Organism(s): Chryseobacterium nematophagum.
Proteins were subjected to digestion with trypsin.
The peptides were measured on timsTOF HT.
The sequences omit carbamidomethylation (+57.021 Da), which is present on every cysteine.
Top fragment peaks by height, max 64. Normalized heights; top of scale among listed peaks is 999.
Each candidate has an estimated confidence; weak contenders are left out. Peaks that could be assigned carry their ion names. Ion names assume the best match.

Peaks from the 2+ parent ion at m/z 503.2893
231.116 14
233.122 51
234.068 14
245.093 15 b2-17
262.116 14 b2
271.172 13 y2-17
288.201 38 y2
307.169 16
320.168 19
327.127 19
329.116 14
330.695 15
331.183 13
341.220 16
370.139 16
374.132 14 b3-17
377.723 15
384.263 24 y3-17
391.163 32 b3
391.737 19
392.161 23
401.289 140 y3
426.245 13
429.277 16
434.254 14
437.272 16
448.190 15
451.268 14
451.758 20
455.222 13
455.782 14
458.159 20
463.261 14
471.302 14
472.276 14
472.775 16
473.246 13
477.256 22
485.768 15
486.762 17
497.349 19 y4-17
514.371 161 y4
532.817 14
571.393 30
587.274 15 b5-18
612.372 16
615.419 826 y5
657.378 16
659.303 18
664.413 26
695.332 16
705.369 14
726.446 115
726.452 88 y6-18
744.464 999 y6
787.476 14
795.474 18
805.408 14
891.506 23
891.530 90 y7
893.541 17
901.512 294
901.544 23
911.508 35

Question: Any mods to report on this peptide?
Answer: The answer is no.

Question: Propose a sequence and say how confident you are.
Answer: NFETIILR, probability 99%

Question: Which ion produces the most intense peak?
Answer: Ion y6 is the peak at m/z 744.464: the last 6 residues (ETIILR), charge 1+.

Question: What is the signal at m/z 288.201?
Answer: Identity of m/z 288.201: y2 - the last 2 residues (LR), charge 1+.

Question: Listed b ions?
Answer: b2 and b3.